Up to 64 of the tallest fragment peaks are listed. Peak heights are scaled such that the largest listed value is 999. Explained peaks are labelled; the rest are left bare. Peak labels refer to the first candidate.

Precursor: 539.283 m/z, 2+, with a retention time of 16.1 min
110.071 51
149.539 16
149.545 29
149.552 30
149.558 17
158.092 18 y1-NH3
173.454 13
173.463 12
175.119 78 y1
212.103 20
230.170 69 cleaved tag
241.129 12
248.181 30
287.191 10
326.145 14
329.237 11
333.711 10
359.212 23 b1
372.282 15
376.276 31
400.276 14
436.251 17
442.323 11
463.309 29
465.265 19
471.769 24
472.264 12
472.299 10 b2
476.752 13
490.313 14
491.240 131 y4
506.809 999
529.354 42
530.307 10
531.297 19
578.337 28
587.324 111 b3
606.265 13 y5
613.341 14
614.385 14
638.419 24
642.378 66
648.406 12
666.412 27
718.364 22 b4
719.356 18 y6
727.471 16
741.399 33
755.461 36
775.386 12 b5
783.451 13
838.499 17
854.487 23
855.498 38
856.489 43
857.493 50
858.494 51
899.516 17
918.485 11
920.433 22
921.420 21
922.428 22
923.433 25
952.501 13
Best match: [TMT6plex]-ELN[Deamidated]MGQR
Probability correct: 99%
Modified residues: a TMT 6/10/11-plex tag on the N-terminus and deamidation on N3
Chemical formula: C41[13C]4H77N12[15N]O15S
Calculated monoisotopic mass: 1076.5487 Da
Explained intensity: 19%
Protein's organism: Homo sapiens

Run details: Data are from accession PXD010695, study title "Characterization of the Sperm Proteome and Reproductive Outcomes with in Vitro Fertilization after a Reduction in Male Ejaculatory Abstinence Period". Sample: Homo sapiens. Sperm proteins digested with trypsin; label-free LC-MS/MS proteomics and analysis of lysine modifications (trimethyl, butyryl, propionyl, malonyl). Sample conditions: material: sperm from semen; clinical group: normal. Protein digestion was performed with trypsin. How were the spectra acquired? On Orbitrap Fusion, using HCD.